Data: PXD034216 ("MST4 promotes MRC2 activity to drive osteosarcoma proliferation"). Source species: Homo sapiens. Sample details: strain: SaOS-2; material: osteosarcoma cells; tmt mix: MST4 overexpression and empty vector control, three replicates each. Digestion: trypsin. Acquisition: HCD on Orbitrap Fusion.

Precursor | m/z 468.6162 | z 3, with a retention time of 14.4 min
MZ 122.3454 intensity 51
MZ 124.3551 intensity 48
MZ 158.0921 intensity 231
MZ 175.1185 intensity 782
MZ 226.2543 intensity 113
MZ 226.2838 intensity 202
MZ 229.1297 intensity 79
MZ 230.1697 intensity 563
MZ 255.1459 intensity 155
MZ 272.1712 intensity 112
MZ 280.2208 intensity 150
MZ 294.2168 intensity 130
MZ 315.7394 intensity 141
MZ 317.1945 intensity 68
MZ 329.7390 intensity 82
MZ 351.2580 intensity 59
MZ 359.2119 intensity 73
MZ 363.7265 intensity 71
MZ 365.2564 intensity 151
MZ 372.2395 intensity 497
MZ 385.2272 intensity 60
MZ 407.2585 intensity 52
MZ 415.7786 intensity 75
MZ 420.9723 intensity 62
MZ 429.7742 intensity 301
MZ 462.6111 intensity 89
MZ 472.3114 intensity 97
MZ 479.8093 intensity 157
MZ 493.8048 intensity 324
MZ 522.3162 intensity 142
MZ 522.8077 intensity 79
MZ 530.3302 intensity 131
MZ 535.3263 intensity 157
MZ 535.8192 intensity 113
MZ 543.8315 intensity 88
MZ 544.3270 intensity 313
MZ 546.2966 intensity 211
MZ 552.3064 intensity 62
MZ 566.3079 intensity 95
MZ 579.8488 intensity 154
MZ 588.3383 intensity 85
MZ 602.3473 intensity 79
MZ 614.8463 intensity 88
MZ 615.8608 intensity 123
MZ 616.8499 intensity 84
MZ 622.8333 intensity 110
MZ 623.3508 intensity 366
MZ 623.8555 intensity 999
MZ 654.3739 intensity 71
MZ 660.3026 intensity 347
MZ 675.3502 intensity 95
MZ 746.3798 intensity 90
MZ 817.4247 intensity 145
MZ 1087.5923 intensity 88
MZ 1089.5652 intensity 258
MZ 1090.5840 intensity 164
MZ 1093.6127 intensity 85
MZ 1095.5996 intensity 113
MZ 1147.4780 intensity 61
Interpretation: [+229.1629]-K[+229.1629]AAEQTAAR (0.99)
Formula: C54[13C]8H108N16[15N]2O18 | Calculated mass: 1402.8298 Da | Intensity explained: 41% | Cleavages seen: 8 of 8 | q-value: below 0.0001 | Protein's organism: Homo sapiens | Residues the ladder does not order: none
Peak labels: 158.0921 (y1-NH3+) | 175.1185 (y1+) | 229.1297 (y2-NH3+) | 230.1697 (tag ion) | 294.2168 (b1++) | 317.1945 (y3+) | 329.7390 (b2++) | 365.2564 (b3++) | 429.7742 (b4++) | 462.6111 (prec-H2O+++) | 493.8048 (b5++) | 535.3263 (b6-H2O++) | 535.8192 (b6-NH3++) | 544.3270 (b6++) | 546.2966 (y5+) | 579.8488 (b7++) | 675.3502 (y6+) | 746.3798 (y7+) | 817.4247 (y8+)